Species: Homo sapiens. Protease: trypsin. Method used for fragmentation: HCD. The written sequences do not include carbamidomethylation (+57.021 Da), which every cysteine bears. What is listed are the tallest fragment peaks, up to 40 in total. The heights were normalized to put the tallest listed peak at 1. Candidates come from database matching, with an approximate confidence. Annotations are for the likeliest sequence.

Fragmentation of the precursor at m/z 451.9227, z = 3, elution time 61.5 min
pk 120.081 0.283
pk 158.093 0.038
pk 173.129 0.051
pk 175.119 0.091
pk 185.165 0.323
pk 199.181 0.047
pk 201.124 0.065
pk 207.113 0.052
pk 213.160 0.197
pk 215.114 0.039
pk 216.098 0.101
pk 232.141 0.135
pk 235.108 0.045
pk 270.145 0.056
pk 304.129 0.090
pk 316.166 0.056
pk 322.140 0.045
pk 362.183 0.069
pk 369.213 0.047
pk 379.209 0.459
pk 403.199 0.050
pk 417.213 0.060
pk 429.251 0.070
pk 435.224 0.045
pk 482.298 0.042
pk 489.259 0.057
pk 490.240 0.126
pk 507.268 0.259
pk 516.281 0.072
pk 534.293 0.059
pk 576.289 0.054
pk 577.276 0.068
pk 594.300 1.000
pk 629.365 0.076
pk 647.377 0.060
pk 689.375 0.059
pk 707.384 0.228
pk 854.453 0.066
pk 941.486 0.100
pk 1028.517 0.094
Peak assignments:
y1: 175.119
y2: 232.141
y3: 379.209
y4: 507.268
y5: 594.300
y6: 707.384
y7: 854.453
y8: 941.486
y9: 1028.517
b2: 213.160
b6: 647.377
y1-NH3: 158.093
y2-NH3: 215.114
y3-NH3: 362.183
y4-H2O: 489.259
y4-NH3: 490.240
y5-H2O: 576.289
y5-NH3: 577.276
y6-H2O: 689.375
b5-H2O: 482.298
b6-H2O: 629.365
a2: 185.165
internal-LS-CO: 173.129
internal-LS: 201.124
internal-SF-CO: 207.113
internal-SQ: 216.098
internal-SF: 235.108
internal-SSF-H2O: 304.129
internal-SSF: 322.140
internal-LSSF: 435.224
immonium F: 120.081
Best candidate: VLLSSFLSQFGR
Assignment confidence: 99%
Other candidates: none
Calculated monoisotopic mass: 1352.7452 Da
Precursor error: +0.8 ppm
Explained intensity: 90%
Bonds covered: 10 of 11
Protein: RNA 5'-monophosphate methyltransferase (BCDIN3D, Q7Z5W3)
Residues: 144-155
Taxon: Homo sapiens
Order not shown by the fragments: V1-L2